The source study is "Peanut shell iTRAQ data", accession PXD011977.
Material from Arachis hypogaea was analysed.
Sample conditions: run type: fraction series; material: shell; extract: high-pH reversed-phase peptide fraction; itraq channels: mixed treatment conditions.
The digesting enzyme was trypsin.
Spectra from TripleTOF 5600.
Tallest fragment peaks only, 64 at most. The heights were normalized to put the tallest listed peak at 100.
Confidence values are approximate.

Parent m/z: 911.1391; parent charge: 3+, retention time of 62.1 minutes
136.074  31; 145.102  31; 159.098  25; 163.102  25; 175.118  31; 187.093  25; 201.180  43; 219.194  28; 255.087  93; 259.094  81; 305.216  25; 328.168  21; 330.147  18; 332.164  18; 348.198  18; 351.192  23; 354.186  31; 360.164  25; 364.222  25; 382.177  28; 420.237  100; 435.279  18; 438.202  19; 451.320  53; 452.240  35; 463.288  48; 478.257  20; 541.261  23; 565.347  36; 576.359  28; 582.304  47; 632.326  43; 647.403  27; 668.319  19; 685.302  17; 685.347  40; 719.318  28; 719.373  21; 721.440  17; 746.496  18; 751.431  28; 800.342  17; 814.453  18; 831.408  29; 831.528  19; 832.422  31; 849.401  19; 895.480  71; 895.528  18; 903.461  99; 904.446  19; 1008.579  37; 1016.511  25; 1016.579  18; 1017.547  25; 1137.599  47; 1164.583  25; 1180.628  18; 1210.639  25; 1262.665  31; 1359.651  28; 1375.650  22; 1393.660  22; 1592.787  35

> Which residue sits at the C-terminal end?
The residue is lysine (K).

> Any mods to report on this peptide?
Yes, the peptide carries an iTRAQ 8-plex tag on the N-terminus, oxidation on M8 and an iTRAQ 8-plex tag on K19.

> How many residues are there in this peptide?
19 residues in total.

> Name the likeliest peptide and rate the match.
[iTRAQ8plex]-DPDSIALM[Oxidation]VMQAMLGSWNK[iTRAQ8plex]
Reliability: 98%
Runners-up: none in contention

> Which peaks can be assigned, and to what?
332.16	internal ALM[Oxidation]
420.24	b1
451.32	y1
565.35	y2
632.33	b3
751.43	y3
832.42	b5
895.48	y5
903.46	b6
1008.58	y6
1210.64	y8
1262.67	b9
1592.79	b12